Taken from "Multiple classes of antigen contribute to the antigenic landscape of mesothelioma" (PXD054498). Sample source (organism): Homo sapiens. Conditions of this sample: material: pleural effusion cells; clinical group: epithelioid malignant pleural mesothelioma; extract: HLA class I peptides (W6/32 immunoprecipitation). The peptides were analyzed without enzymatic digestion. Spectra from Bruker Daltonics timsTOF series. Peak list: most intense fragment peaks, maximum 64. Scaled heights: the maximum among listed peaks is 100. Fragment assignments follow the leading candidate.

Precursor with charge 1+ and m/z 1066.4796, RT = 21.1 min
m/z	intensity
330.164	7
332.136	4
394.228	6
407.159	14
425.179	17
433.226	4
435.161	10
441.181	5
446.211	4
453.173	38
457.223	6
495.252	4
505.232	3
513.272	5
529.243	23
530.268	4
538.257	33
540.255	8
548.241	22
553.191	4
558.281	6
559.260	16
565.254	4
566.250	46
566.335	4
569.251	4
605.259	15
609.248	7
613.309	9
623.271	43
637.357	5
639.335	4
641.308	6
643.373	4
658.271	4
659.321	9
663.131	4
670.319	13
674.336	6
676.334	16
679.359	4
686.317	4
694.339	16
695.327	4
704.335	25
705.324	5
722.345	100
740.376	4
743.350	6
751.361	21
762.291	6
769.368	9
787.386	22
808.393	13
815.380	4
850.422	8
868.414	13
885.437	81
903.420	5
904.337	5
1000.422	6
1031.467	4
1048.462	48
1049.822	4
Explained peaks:
751.361	y6
808.393	y7 +G
453.173	b4
566.250	b5 +I
623.271	b6 +G
722.345	b7 +V
435.161	b4-H2O
548.241	b5-H2O
605.259	b6-H2O
704.335	b7-H2O
425.179	a4
538.257	a5
694.339	a7
1048.462	parent-H2O
ID: EEGHIGVYY
Probability correct: 99%
Mods: none
Formula: C49H67N11O16
Calculated mass: 1065.4767 Da
Precursor mass error: -4.1 ppm
Matched intensity: 52%
Bond coverage: 6 of 8
Protein match: Erlin-2 (ERLIN2, O94905)
Position in protein: 27-35
Organism: Homo sapiens
Neutral mass: 1065.472 Da
Stretches of unproven order: none